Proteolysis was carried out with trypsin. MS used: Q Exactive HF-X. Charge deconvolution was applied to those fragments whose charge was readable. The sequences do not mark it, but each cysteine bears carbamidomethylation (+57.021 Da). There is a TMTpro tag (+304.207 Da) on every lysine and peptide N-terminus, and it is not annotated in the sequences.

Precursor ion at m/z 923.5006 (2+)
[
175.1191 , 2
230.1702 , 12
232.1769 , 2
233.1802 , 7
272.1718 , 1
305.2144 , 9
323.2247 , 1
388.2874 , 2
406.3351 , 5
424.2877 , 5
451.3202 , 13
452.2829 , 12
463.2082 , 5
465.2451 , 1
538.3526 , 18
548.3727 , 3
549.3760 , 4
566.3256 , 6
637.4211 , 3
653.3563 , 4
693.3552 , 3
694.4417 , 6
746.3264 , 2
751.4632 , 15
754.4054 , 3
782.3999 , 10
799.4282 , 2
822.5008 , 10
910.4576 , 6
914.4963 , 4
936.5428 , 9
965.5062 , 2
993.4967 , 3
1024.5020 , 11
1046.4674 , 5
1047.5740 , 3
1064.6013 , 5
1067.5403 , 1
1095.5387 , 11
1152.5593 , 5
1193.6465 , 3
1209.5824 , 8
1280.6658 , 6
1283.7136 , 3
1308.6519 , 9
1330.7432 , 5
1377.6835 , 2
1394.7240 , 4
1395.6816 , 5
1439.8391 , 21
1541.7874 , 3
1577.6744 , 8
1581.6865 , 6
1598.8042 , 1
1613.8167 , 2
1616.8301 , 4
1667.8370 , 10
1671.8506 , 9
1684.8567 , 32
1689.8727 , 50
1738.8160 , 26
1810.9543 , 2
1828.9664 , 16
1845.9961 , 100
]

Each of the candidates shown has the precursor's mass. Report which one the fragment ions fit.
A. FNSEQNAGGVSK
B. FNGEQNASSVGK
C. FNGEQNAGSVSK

Candidate A. A count of matched b and y ions gives 22 for A, 8 for B and 10 for C.

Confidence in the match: firm
Ion assignments: 1846.00 -> precursor | 538.35 -> y(2) | 751.46 -> y(5) | 451.32 -> y(1) | 452.28 -> b(1) | 1095.54 -> b(7) | 1024.50 -> b(6) | 782.40 -> b(4) | 822.50 -> y(6) | 936.54 -> y(7) | 1308.65 -> b(10) | 305.21 -> tag ion | 1209.58 -> b(9) | 910.46 -> b(5) | 566.33 -> b(2) | 694.44 -> y(4) | 1280.67 -> y(10) | 1152.56 -> b(8) | 1395.68 -> b(11) | 424.29 -> a(1) | 1064.60 -> y(8) | 653.36 -> b(3) | 1394.72 -> y(11) | 914.50 -> precursor-H2O++ | 637.42 -> y(3) | 1193.65 -> y(9) | 754.41 -> a(4) | 1047.57 -> y(8)-NH3 | 1377.68 -> b(11)-H2O | 1067.54 -> a(7)